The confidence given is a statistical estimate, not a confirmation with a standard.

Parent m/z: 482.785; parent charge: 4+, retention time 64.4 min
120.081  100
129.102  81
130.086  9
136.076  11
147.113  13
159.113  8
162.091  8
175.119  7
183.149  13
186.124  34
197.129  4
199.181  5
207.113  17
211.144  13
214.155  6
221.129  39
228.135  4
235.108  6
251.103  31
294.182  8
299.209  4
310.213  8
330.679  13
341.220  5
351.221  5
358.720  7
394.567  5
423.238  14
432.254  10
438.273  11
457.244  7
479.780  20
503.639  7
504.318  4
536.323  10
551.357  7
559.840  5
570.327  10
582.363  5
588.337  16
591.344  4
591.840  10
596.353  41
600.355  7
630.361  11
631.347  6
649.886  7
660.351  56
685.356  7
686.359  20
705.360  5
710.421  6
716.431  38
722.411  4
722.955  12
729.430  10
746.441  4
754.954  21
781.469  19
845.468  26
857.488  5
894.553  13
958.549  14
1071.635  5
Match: FSGKPLVQILGKPM(+15.99)IQR
Probability: 99%
Also possible: -
Modified residues: oxidation on M14
Elemental formula: C88H150N24O22S
Backbone bonds with an ion: 9 of 16
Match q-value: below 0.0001
Protein match: 3-deoxy-manno-octulosonate cytidylyltransferase (KIW84_056404, A0A9D5AMJ8)
Explained peaks:
ion	m/z
y1	175.119
y5	660.351
y5 2+	330.679
y7	845.468
y7 2+	423.238
y8	958.549
y8 2+	479.780
y9	1071.635
y9 2+	536.323
y10 2+	600.355
y11 2+	649.886
y13 2+	754.954
y13 3+	503.639
b2	235.108
b6	630.361
b7	729.430
b8	857.488
y5-CH4SO	596.353
y7-CH4SO	781.469
y8-CH4SO	894.553
y10-NH3 2+	591.840
y13-CH4SO 2+	722.955
y13-NH3 2+	746.441
a2	207.113
LGK internal	299.209
PLV internal	310.213
LVQ internal	341.220
PLVQ internal	438.273
PLVQI internal	551.357
imm. F	120.081

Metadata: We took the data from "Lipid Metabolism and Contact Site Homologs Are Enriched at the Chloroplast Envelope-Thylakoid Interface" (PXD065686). Species: Lathyrus oleraceus. Sample conditions: material: chloroplast membrane fraction; extract: sucrose gradient membrane fraction, in-gel tryptic digest. Digestion: trypsin. The instrument used was Orbitrap Eclipse.